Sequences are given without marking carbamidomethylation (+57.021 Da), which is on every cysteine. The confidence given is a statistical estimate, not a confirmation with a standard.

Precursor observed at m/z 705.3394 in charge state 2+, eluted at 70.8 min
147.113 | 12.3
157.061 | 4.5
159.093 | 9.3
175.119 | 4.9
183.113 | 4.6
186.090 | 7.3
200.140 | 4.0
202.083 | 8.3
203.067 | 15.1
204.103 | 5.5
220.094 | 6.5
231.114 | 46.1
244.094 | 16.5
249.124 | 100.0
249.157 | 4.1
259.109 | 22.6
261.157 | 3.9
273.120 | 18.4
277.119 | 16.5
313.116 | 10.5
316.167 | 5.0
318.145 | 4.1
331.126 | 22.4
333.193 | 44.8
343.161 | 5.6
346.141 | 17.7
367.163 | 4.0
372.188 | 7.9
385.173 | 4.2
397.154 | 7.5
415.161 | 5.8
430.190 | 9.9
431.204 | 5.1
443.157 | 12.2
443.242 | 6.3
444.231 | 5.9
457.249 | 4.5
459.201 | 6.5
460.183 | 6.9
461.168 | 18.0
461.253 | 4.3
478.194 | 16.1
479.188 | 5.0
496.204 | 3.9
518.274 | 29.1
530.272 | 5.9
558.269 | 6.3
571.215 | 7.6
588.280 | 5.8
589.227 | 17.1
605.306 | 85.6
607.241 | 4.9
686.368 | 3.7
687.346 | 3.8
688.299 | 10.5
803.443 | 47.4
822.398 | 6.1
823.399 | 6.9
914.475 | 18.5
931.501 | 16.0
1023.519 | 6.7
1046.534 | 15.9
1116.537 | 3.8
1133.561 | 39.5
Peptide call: EFSDQVVSGQWK
Confidence in the match: confident
Mods: none
Precursor mass error: +1.4 ppm
Share of listed intensity explained: 76%
Bond coverage: 9 of 11
Organism: Bombyx mori
Order not fixed by the main ion series: E1-F2
Fragment ions:
147.113  y1
159.093  W immonium
203.067  int(SD)
244.094  int(DQ)
249.124  a2
259.109  b2-H2O
273.120  int(SGQ)
277.119  b2
313.116  int(SDQ-H2O)
316.167  y2-NH3
331.126  int(SDQ)
333.193  y2
343.161  int(DQV)
346.141  b3-H2O
372.188  int(VSGQ)
443.242  y3-H2O
457.249  y8-H2O^2
459.201  int(SGQW)
461.168  b4-H2O
461.253  y3
478.194  int(FSDQ)
518.274  y4
588.280  y5-NH3
589.227  b5-H2O
605.306  y5
607.241  b5
686.368  y6-H2O
687.346  y6-NH3
688.299  b6-H2O
803.443  y7
914.475  y8-NH3
931.501  y8
1046.534  y9
1116.537  y10-NH3
1133.561  y10

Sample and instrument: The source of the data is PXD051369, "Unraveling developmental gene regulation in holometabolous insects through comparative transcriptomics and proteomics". Source species: Bombyx mori. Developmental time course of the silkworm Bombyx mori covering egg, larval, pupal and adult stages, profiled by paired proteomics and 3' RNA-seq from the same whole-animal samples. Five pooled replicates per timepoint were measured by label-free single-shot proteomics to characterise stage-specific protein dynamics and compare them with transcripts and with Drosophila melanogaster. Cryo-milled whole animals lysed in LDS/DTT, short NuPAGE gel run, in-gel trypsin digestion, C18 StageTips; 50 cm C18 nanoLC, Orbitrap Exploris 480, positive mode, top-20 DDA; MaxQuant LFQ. Digestion of the proteins employed trypsin. The instrument in this experiment was Orbitrap Exploris 480; ions were fragmented by HCD.